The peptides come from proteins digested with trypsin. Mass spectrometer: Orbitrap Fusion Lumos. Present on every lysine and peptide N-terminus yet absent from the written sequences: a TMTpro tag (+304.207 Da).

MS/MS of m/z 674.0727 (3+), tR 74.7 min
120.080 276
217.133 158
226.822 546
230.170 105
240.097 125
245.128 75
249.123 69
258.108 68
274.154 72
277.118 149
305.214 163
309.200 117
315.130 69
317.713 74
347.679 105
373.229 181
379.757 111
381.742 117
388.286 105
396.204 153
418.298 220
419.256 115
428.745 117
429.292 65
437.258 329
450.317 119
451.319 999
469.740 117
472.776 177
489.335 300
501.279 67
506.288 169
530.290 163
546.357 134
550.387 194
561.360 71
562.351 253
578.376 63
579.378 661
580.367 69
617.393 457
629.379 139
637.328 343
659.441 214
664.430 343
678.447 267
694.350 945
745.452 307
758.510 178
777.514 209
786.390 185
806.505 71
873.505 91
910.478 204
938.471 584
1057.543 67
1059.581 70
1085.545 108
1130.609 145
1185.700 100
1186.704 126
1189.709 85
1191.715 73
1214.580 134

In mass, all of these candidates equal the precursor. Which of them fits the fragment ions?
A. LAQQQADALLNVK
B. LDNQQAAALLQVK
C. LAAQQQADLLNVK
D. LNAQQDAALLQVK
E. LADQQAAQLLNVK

LAQQQADALLNVK (A).

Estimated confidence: 99%
What each peak is: 258.11 is int(ADA), 305.21 is whole tag, 315.13 is int(QAD), 418.30 is b1, 451.32 is y1, 489.34 is b2, 550.39 is y2, 617.39 is b3, 629.38 is y9-H2O^2, 664.43 is y3, 745.45 is b4, 777.51 is y4, 873.51 is b5, 1059.58 is b7, 1130.61 is b8